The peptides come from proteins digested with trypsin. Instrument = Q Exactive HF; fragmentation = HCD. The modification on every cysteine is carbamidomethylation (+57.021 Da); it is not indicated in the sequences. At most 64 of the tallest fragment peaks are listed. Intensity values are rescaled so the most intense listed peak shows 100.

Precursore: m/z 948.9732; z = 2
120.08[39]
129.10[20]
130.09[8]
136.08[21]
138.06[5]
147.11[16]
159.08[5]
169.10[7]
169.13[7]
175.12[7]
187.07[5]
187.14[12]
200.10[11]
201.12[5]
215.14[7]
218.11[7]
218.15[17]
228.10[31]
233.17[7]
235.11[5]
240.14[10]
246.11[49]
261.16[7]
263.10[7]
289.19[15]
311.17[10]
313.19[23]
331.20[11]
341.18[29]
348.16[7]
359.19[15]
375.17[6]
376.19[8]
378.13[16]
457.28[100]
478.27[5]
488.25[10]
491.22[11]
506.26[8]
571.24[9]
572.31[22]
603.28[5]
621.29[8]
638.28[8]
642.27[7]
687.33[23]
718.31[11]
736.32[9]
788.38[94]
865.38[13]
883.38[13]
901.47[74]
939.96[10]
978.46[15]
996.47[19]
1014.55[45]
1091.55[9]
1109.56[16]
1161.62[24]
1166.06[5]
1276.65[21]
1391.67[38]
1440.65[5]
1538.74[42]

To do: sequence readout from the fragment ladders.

The neutral mass of the precursor (m/z 948.9732, 2+) is 1895.932 Da.

The y ladder begins at 19.018 (water plus a proton) and is read from the C-terminus:
y1 147.11: +128.09 = K
y2 218.15: +71.04 = A
y3 289.19: +71.04 = A
y5 457.28: +168.09 = a gap, perhaps A + P
y6 572.31: +115.03 = D
y7 687.33: +115.02 = D
y8 788.38: +101.05 = T
y9 901.47: +113.09 = L/I
y10 1014.55: +113.08 = L/I
y11 1161.62: +147.07 = F
y12 1276.65: +115.03 = D
y13 1391.67: +115.02 = D
y14 1538.74: +147.07 = F
Remainder from the last y ion to MH+: 358.20 = a gap that this step does not resolve

From the N-terminus, the b series, with one proton (1.007) as its origin:
b 246.11: +245.10 = a gap, perhaps M + N
b 359.19: +113.08 = L/I
b 506.26: +147.07 = F
b 621.29: +115.03 = D
b 736.32: +115.03 = D
b 883.38: +147.06 = F
b 996.47: +113.09 = L/I
b 1109.56: +113.09 = L/I
b 1440.65: +331.09 = a gap that this step does not resolve

These singly charged ions give only part of the sequence: <245.10>LFDDFLLTDD<168.09>AAK. Read L as L or I.

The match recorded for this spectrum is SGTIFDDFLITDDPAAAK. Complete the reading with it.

The gap of 245.10 is SGT, calculated 245.101.
The gap of 168.09 is PA, calculated 168.090.
Total: 1895.915 Da calculated, 1895.932 Da from the precursor.

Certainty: 0.99
Matched peaks: imm F 120.08, y1-H2O 129.10, y1-NH3 130.09, y1 147.11, internal GT 159.08, internal PA 169.10, internal TI-CO 187.14, y2-NH3 201.12, internal TI 215.14, a3 218.11, y2 218.15, b3-H2O 228.10, internal IF-CO 233.17, internal FD-CO 235.11, internal PAA 240.14, b3 246.11, internal IF 261.16, internal FD 263.10, y3 289.19, internal PAAA 311.17, a4 331.20, b4-H2O 341.18, b4 359.19, internal IFD 376.19, internal FDD 378.13, y5 457.28, a5 478.27, b5-H2O 488.25, internal IFDD 491.22, b5 506.26, y6 572.31, b6-H2O 603.28, b6 621.29, y7 687.33, b7-H2O 718.31, b7 736.32, y8 788.38, b8-H2O 865.38, b8 883.38, y9 901.47, prec-H2O^2+ 939.96, b9-H2O 978.46, b9 996.47, y10 1014.55, b10-H2O 1091.55, b10 1109.56, y11 1161.62, y12 1276.65, y13 1391.67, b13 1440.65, y14 1538.74